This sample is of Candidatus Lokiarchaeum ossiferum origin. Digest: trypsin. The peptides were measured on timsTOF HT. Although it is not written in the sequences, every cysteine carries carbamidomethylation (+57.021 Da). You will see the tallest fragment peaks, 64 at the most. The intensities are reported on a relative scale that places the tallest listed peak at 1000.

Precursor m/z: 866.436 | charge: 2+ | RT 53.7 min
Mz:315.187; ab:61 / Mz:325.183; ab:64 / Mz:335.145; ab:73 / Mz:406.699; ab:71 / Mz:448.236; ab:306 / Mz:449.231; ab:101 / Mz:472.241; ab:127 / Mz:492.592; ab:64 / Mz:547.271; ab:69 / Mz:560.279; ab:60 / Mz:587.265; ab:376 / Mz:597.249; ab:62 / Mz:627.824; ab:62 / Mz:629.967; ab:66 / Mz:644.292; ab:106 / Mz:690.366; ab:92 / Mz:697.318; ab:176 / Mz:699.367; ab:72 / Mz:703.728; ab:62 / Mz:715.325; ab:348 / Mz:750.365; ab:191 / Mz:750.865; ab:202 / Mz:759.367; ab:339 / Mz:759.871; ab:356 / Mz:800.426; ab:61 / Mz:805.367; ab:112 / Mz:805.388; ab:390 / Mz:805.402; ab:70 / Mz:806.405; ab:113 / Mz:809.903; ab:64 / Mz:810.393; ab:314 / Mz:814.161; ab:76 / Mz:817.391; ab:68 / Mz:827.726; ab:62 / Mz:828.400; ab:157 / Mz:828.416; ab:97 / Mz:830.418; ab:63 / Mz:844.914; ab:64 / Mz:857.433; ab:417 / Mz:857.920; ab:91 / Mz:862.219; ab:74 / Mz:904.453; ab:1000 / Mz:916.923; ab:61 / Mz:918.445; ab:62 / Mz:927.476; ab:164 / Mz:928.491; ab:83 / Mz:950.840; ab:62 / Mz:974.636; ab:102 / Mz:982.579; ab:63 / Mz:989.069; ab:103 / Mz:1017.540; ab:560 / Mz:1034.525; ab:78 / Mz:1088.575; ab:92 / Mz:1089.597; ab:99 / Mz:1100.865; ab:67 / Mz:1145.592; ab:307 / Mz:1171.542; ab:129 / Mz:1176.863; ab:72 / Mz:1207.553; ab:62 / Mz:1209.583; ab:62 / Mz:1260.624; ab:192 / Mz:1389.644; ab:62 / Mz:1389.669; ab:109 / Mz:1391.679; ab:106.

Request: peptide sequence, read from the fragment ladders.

The precursor at m/z 866.436 with charge 2+ has a neutral mass of 1730.857 Da.

y series, C-terminal end first, starting from the mass of water plus a proton (19.018):
y2 335.145: +316.127 = a gap that could be C(+57.02) + R
y3 448.236: +113.091 = L/I
y5 690.366: +242.130 = a gap that could be E + L/I, or K + N
y6 805.388: +115.022 = D
y7 904.453: +99.065 = V
y8 1017.540: +113.087 = L/I
y9 1088.575: +71.035 = A
y10 1145.592: +57.017 = G
y11 1260.624: +115.032 = D
y12 1389.669: +129.045 = E
Delta mass, final y ion to intact peptide (MH+): 342.20 = a gap that could be R + W

b ladder, starting at 1.007 for a proton, read from the N-terminus:
b 472.241: +471.234 = an unresolved gap
b 587.265: +115.024 = D
b 644.292: +57.027 = G
b 715.325: +71.033 = A
b 828.416: +113.091 = L/I
b 927.476: +99.060 = V
b 1171.542: +244.066 = a gap that could be D + E

Given the precursor mass, the b ion at 1171.542 and the y ion at 690.366 break bonds that are 129.04 apart: E
Given the precursor mass, the b ion at 1171.542 and the y ion at 448.236 break bonds that are 113.09 apart: L/I

So far the sequence reads (342.20 Da)EDGALVDELL(316.127 Da), with masses in place of the unread parts. Each L may be isoleucine.

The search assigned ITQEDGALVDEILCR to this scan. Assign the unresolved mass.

ITQ accounts for the 342.20 gap (calc. 342.190).
C[+57.0215]R accounts for the 316.127 gap (calc. 316.132).
Total: 1730.851 Da calculated, 1730.857 Da from the precursor.

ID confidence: 99%
Peak annotations:
ion	m/z
b3-H2O	325.183
y2	335.145
y3	448.236
b4	472.241
b5	587.265
b6	644.292
y5	690.366
b7-H2O	697.318
b7	715.325
y13-H2O^2+	750.365
y13-NH3^2+	750.865
y13^2+	759.367
y13^2+ M+1	759.871
y6	805.388
y14^2+	809.903
b8-H2O	810.393
b8	828.416
parent-H2O^2+	857.433
parent-NH3^2+	857.920
y7	904.453
b9	927.476
y8	1017.540
y9	1088.575
y10	1145.592
b11	1171.542
y11	1260.624
y12	1389.669